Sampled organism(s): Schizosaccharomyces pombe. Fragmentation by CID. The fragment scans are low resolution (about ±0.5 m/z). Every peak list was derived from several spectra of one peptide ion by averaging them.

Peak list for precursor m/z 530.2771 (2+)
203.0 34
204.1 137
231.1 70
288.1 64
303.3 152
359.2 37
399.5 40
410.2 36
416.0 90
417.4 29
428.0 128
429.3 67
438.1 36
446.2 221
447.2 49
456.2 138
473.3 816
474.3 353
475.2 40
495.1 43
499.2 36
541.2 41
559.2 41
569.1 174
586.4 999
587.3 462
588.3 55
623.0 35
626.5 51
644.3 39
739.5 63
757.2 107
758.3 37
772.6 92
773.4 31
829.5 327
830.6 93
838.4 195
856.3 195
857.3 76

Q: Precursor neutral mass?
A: 1058.540 Da, i.e. (m/z − 1.00728) × 2.

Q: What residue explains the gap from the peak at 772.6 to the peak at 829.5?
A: Delta = 56.9; match: glycine (G) (residue mass 57.0).

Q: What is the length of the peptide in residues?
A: It contains 10 residues.

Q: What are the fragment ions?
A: y2 +GK = 204.1 | y3 +V = 303.3 | y5 +GL = 473.3 | y6 +L = 586.4 | y7 +W = 772.6 | y8 +G = 829.5 | b2 +DD = 231.1 | b3 +G = 288.1 | b6 +WLG = 644.3 | b8 +LV = 856.3 | b4-18 = 456.2 | b8-18 = 838.4 | a2 = 203.0 | a4 = 446.2 | y5 isotope = 474.3 | y7 isotope = 773.4 | y8 isotope = 830.6 | b8 isotope = 857.3

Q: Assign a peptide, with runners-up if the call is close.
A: DDGWLGLVGK
ID confidence: 99%
Also possible: none

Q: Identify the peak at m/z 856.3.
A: The peak at m/z 856.3 is assigned to b8, which represents the first 8 residues (DDGWLGLV), charge 1+.

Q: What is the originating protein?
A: Putative aminopeptidase C13A11.05 (SPAC13A11.05, Q09735), residues 271 to 280.